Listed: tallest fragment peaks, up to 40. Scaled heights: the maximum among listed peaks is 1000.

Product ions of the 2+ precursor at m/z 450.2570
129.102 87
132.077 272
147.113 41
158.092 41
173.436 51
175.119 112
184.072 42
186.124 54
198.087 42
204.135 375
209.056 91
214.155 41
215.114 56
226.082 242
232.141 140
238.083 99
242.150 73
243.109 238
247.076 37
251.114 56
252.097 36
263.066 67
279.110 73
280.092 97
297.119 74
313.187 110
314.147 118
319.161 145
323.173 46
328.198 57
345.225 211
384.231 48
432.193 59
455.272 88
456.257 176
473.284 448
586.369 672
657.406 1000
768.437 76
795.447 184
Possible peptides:
* NQAIQIGR, 0.99
Modifications: none
Elemental formula: C37H66N14O12
Calculated monoisotopic mass: 898.4985 Da
Bonds covered: 6 of 7
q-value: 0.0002
Organism: Mus musculus
Stretches of unproven order: N1-Q2
Peak assignments:
- y1, 175.119
- y2, 232.141
- y3, 345.225
- y4, 473.284
- y5, 586.369
- y6, 657.406
- b2, 243.109
- b3, 314.147
- y1-NH3, 158.092
- y3-NH3, 328.198
- y4-H2O, 455.272
- y4-NH3, 456.257
- y7-NH3, 768.437
- b2-NH3, 226.082
- b3-NH3, 297.119
- a2, 215.114
- IQ-CO internal, 214.155
- IQ internal, 242.150
- QAI internal, 313.187

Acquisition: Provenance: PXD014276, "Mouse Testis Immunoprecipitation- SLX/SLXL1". The biological material was derived from Mus musculus. Sample conditions: material: testis lysate; treatment: SLX/SLXL1 antibody immunoprecipitation. Enzymatic digestion was performed using trypsin. The spectra were recorded with HCD fragmentation.